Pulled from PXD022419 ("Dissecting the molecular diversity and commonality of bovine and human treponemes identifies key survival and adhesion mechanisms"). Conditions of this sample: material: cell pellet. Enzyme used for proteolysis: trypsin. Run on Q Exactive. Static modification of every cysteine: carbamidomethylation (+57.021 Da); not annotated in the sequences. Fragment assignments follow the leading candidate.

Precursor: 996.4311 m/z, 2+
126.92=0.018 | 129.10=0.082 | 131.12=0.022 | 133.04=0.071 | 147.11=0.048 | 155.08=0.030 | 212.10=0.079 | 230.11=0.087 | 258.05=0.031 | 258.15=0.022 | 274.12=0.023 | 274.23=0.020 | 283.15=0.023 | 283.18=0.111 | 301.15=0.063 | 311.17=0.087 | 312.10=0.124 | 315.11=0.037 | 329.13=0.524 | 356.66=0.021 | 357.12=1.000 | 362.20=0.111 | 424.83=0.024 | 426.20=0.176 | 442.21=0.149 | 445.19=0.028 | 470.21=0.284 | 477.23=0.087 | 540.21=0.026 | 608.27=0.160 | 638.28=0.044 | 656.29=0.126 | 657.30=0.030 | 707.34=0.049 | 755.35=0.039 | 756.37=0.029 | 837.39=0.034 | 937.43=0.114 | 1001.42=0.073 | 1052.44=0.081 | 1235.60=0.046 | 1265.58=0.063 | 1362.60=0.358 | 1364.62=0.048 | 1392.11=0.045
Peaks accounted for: y1 (147.11), y3 (362.20), y4 (477.23), y5 (608.27), y6 (707.34), y8 (937.43), y12 (1265.58), b2 (258.05), b3 (357.12), b4 (470.21), y1-H2O (129.10), y2-NH3 (258.15), a1 (133.04), a3 (329.13), a4 (442.21), int PG (155.08), int PGG (212.10), int IC (274.12), int PGGV (311.17), int CPG (315.11), int PGGVD (426.20), int VDTE (445.19)
Possible peptides:
- CN[Ammonia-loss]VICPGGVDTEVMDSQK | 0.75